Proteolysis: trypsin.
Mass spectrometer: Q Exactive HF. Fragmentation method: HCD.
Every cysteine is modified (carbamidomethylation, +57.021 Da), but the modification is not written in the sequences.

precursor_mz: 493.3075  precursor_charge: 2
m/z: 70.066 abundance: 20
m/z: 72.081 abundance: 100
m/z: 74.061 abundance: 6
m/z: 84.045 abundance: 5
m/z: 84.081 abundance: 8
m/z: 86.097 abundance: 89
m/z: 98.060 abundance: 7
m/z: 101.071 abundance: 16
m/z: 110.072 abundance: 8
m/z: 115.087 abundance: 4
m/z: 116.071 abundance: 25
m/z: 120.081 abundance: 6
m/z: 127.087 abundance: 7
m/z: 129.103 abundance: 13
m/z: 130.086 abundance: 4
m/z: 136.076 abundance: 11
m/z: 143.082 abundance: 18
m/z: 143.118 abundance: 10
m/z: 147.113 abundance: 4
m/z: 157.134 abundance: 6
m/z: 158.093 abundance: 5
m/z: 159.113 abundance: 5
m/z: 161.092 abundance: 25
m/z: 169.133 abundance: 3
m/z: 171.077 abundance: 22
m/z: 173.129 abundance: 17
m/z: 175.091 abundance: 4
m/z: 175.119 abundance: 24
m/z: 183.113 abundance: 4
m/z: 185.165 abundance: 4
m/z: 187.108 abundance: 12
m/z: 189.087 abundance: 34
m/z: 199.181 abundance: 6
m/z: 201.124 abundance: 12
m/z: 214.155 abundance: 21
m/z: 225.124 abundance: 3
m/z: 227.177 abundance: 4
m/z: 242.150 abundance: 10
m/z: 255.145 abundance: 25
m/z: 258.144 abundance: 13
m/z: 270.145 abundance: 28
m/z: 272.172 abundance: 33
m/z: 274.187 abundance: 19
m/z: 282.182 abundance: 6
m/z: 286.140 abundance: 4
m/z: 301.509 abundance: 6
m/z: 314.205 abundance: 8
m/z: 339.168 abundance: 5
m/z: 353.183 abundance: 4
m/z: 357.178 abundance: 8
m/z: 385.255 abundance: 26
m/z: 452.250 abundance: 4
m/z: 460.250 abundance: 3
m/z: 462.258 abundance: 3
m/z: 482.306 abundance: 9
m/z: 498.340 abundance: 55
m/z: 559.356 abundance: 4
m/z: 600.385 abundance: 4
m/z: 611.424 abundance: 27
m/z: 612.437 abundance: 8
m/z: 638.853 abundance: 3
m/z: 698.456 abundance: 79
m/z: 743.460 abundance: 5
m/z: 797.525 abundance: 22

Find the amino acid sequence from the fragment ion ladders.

Precursor m/z 493.3075, charge 2+, neutral mass 984.600 Da.

y-ion ladder, read starting at the C-terminus, from H2O plus a proton (19.018):
y1 175.119: +156.101 = R
y2 272.172: +97.053 = P
y3 385.255: +113.083 = L/I
y4 498.340: +113.085 = L/I
y5 611.424: +113.084 = L/I
y6 698.456: +87.032 = S
y7 797.525: +99.069 = V
Gap between the last y ion and the whole peptide (MH+): 188.08 = a gap that may be S + T (this step gives no order)

Putting the steps together: [188.08 Da]VSLLLPR. This is not a full sequence. Each L may be isoleucine.

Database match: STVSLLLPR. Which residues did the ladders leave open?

188.08 Da is ST, whose residues add up to 188.080.
The peptide's calculated mass is 984.597 Da.

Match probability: 99%
Peaks accounted for: {"Imm-P": 70.07, "Imm-V": 72.08, "Imm-T": 74.06, "Imm-L/I": 86.10, "y1-NH3+": 158.09, "internal-VS-CO": 159.11, "a2+": 161.09, "b2-H2O+": 171.08, "internal-TV-CO": 173.13, "y1+": 175.12, "internal-TV-H2O": 183.11, "internal-VS": 187.11, "b2+": 189.09, "internal-LL-CO": 199.18, "internal-TV": 201.12, "internal-LL": 227.18, "y2-NH3+": 255.15, "b3-H2O+": 270.15, "y2+": 272.17, "internal-SLL": 314.21, "b4-H2O+": 357.18, "y3+": 385.26, "y4+": 498.34, "y5+": 611.42, "y6+": 698.46, "y7+": 797.53}